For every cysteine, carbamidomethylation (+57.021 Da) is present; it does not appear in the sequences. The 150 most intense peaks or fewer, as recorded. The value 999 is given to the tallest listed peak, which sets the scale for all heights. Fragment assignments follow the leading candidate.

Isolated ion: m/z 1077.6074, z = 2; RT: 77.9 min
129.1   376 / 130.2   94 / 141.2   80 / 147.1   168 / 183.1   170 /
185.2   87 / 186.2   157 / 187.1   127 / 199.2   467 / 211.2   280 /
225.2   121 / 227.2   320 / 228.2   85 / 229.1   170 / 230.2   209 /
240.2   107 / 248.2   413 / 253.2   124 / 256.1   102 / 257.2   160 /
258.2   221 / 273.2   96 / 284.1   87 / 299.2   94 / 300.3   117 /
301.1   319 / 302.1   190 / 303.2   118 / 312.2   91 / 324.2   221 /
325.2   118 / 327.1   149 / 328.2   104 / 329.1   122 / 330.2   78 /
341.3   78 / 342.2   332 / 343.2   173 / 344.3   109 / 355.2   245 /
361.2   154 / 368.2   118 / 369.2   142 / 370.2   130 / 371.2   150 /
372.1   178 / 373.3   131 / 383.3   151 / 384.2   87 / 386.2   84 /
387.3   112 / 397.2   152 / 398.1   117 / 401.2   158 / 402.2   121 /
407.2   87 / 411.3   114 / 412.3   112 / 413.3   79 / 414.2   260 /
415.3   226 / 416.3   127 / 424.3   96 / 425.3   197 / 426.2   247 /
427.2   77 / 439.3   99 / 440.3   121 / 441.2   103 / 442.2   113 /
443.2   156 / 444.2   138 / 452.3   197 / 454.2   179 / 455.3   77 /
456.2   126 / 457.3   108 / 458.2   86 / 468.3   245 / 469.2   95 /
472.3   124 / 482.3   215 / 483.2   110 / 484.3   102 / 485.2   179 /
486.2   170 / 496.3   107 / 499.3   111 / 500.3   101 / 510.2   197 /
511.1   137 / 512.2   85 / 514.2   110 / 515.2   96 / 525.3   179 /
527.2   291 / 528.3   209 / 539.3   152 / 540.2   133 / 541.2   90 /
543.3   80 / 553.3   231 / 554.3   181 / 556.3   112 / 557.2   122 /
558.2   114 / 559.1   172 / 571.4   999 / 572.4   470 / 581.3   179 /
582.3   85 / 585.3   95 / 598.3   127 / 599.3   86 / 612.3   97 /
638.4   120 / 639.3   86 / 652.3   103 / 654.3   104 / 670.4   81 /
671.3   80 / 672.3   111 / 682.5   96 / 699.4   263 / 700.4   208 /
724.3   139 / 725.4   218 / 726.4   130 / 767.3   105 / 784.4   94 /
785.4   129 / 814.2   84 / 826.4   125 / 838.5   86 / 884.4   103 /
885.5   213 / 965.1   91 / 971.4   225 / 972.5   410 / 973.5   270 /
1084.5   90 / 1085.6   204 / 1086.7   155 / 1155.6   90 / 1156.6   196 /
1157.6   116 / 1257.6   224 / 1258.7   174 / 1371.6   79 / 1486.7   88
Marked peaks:
- y1, 147.1
- y2, 248.2
- y3, 361.2
- y5, 571.4
- y6, 699.4
- y8, 885.5
- y9, 972.5
- y10, 1085.6
- y11, 1156.6
- b2, 227.2
- b3, 342.2
- b4, 456.2
- b5, 527.2
- b6, 598.3
- b8, 784.4
- y1-18, 129.1
- y6-17, 682.5
- b3-18, 324.2
- b5-17, 510.2
- b6-17, 581.3
- b7-17, 652.3
- b8-17, 767.3
- a2, 199.2
- a5, 499.3
- y5 isotope, 572.4
- b6-17 isotope, 582.3
- y9 isotope, 973.5
- y10 isotope, 1086.7
- y11 isotope, 1157.6
Proposed peptides:
#1 LLDNAAADLTAISGQ[+0.9840]KPLITK 85%
#2 another sequence or form 15%
Modifications: deamidation on Q15; Calculated mass: 2153.1943 Da; Mass error: +2.7 ppm; Intensity explained: 31%; Precursor neutral mass: 2153.200 Da

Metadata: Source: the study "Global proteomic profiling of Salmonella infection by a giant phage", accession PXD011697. The analysed material came from Salmonella phage SPN3US. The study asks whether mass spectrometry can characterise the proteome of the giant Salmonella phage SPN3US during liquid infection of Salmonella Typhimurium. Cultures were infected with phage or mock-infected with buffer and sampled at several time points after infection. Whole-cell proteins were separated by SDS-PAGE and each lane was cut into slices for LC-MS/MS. The sample: material: cells; medium: M9CA medium with glucose. Enzyme: trypsin. These spectra were measured on Orbitrap Fusion Lumos. MS2 resolution: low (0.5 m/z tolerance).